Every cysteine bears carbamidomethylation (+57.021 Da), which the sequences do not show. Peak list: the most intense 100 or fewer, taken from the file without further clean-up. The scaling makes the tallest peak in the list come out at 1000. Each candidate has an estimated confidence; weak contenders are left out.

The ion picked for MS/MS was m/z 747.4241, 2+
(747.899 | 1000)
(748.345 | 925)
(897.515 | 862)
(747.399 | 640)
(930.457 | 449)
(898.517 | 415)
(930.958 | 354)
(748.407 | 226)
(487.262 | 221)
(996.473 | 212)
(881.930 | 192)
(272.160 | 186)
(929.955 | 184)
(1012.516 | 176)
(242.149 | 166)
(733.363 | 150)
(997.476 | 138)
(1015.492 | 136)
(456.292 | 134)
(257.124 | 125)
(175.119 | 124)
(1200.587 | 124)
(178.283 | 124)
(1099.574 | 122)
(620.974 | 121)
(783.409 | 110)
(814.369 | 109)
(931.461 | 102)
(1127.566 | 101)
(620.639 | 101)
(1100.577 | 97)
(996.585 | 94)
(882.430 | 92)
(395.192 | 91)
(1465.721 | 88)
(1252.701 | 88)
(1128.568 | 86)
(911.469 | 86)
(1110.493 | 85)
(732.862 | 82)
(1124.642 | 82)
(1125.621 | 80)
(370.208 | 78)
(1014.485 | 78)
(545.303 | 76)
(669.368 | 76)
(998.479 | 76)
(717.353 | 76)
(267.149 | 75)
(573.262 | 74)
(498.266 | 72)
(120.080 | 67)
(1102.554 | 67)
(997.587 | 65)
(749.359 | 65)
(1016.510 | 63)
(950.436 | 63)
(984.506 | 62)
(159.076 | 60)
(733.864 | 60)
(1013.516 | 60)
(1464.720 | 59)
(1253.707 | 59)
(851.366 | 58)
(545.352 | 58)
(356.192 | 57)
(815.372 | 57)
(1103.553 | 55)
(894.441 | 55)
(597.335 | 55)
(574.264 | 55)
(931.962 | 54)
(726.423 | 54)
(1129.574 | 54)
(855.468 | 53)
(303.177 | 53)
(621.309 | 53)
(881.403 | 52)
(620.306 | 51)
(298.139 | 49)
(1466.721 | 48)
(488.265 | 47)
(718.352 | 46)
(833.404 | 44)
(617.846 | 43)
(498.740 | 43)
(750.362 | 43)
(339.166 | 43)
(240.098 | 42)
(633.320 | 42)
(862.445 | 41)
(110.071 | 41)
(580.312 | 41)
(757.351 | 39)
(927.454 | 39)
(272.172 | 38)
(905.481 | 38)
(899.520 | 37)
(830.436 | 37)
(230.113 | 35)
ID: LQQQVPLSIPTNR 99%
Modified residues: none; Molecular formula: C65H112N20O20; Theoretical neutral mass: 1492.8362 Da; Mass error: -1.7 ppm; Bonds covered: 6 of 12; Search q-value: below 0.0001; Taxon: Homo sapiens; Measured neutral mass: 1492.834 Da; Residues the ladder does not order: L1-Q2, P6-I9, P10-N12
Fragment matches: 175.119 = y1; 242.149 = b2; 356.192 = int QQV; 370.208 = b3; 487.262 = y4; 488.265 = y4 iso1; 498.266 = b4; 580.312 = b5-NH3; 597.335 = b5; 617.846 = y11-H2O^2+; 669.368 = y6-H2O; 897.515 = y8; 898.517 = y8 iso1; 899.520 = y8 iso2; 996.585 = y9; 997.587 = y9 iso1; 1124.642 = y10; 1252.701 = y11; 1253.707 = y11 iso1

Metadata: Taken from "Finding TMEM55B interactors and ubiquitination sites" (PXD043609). Sample: Homo sapiens. Sample conditions: strain: U2OS; material: cells; genotype: overexpression of TMEM55B-GFP; extract: GFP immunoprecipitation, gel bands. Peptides were produced with trypsin as the protease. Spectra from Orbitrap Fusion Lumos, fragmentation method HCD.